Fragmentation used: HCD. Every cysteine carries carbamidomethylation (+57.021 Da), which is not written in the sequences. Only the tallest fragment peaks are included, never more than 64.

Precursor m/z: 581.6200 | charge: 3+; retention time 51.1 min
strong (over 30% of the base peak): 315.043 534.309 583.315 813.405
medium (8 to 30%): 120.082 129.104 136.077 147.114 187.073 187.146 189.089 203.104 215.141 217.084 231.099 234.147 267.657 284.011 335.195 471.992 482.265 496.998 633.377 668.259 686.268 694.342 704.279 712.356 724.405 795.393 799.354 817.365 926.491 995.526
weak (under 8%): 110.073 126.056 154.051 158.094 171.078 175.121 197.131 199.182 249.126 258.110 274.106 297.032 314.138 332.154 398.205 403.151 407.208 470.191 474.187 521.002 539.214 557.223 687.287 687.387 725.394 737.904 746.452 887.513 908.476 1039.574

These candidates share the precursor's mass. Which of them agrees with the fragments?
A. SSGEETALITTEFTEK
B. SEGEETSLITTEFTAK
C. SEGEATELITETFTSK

C = SEGEATELITETFTSK. Count the b and y ions that match: 1 for A, 4 for B and 16 for C.

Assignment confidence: 0.99
Fragment matches: 120.08 is imm F; 129.10 is y1-H2O; 147.11 is y1; 187.07 is internal EG; 187.15 is internal IT-CO; 189.09 is a2; 197.13 is internal IT-H2O; 203.10 is internal TE-CO; 215.14 is internal IT; 217.08 is b2; 231.10 is internal TE; 234.15 is y2; 249.13 is internal TF; 258.11 is internal GEA; 274.11 is b3; 335.20 is y3; 398.21 is y7-H2O^2; 403.15 is b4; 407.21 is y7^2; 474.19 is b5; 482.27 is y4; 557.22 is b6-H2O; 583.32 is y5; 686.27 is b7-H2O; 694.34 is y6-H2O; 704.28 is b7; 712.36 is y6; 795.39 is y7-H2O; 799.35 is b8-H2O; 813.41 is y7; 817.37 is b8; 908.48 is y8-H2O; 926.49 is y8; 1039.57 is y9